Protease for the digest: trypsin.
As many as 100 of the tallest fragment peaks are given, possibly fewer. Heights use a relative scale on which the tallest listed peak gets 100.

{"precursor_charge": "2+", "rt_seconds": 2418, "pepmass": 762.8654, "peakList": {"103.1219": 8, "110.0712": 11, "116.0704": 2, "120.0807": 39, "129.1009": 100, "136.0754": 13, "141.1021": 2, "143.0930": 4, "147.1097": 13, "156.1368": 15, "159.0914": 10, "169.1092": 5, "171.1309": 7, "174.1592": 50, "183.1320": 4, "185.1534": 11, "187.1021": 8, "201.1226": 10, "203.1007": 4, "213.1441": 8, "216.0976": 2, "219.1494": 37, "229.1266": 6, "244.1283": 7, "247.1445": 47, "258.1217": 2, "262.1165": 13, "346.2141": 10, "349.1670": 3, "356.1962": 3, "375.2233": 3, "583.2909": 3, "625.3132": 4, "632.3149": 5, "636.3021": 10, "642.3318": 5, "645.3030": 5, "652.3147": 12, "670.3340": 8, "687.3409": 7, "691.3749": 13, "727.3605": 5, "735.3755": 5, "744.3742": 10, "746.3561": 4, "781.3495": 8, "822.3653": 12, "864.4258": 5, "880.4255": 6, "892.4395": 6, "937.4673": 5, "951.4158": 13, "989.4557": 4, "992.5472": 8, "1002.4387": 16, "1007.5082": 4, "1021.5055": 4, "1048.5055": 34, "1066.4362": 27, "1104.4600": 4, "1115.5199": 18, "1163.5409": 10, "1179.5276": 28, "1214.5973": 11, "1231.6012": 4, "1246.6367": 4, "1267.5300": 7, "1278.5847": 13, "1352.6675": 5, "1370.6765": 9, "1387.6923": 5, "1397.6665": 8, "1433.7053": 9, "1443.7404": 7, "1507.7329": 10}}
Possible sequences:
#1 VFVLDEADNM(ox)LDK (confidence 99%)
Formula: C66H105N15O24S | Monoisotopic mass: 1523.7178 Da | Error: -1.0 ppm | Share of listed intensity explained: 46%
Matched peaks: 129.10 = y1-H2O; 247.14 = b2; 120.08 = imm(F); 219.15 = a2; 1179.53 = y10; 1066.44 = y9; 1115.52 = y10-CH4SO; 1002.44 = y9-CH4SO; 951.42 = y8; 1278.58 = y11; 822.37 = y7; 1214.60 = y11-CH4SO; 346.21 = b3; 636.30 = y5; 244.13 = y2-H2O; 375.22 = y3